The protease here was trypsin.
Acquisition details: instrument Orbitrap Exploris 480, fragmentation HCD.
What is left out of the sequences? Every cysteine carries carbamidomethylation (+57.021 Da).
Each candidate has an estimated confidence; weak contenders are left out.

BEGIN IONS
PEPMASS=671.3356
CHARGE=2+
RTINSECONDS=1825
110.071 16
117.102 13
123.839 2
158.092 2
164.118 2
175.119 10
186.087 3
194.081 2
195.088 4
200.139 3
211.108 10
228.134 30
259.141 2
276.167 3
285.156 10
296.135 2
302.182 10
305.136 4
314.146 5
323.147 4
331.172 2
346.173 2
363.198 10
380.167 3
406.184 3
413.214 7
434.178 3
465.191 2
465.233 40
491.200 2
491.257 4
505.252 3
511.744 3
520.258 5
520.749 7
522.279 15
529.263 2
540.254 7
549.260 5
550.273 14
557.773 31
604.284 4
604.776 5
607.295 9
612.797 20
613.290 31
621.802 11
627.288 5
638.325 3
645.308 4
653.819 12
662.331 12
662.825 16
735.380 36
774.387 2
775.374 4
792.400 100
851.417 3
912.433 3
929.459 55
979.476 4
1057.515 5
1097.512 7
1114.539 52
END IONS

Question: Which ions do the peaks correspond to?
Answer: {"y7+": 792.400, "y8+": 929.459, "y10+": 1114.539, "y8++": 465.233, "y6+": 735.380, "y10++": 557.773, "y11-NH3++": 613.290, "b2+": 228.134, "y11-H2O++": 612.797, "p-NH3++": 662.825, "immonium H": 110.071, "a5+": 522.279, "b5+": 550.273, "p-H2O++": 662.331, "y11++": 621.802, "b2-NH3+": 211.108, "b3+": 285.156, "y1+": 175.119, "y3+": 363.198, "b6+": 607.295, "b4+": 413.214, "y9-NH3++": 520.749, "y10-NH3+": 1097.512, "y9-H2O++": 520.258, "y10-NH3++": 549.260, "y9+": 1057.515, "int(QGQ)": 314.146, "int(HG)": 195.088, "int(GQH)": 323.147, "b9+": 979.476, "y7-NH3+": 775.374, "y4+": 491.257, "y8-NH3+": 912.433, "y2+": 276.167, "int(GQHG)": 380.167, "int(QG)": 186.087, "b8+": 851.417, "y5+": 638.325, "a2+": 200.139, "y1-NH3+": 158.092, "y7-H2O+": 774.387, "y3-NH3+": 346.173, "y9++": 529.263, "y2-NH3+": 259.141}

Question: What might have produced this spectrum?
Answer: VQGQHGPFQSTR, 99%

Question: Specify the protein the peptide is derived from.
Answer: Napin-1A (P24565, Brassica napus), residues 70 to 81 (shared; other genes: 3).

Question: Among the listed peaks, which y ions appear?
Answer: y1, y2, y3, y4, y5, y6, y7, y8, y9, y10 and y11.

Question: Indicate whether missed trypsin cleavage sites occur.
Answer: No missed cleavages.

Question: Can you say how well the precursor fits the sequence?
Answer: The error is -1.4 ppm relative to the theoretical m/z of 671.3365.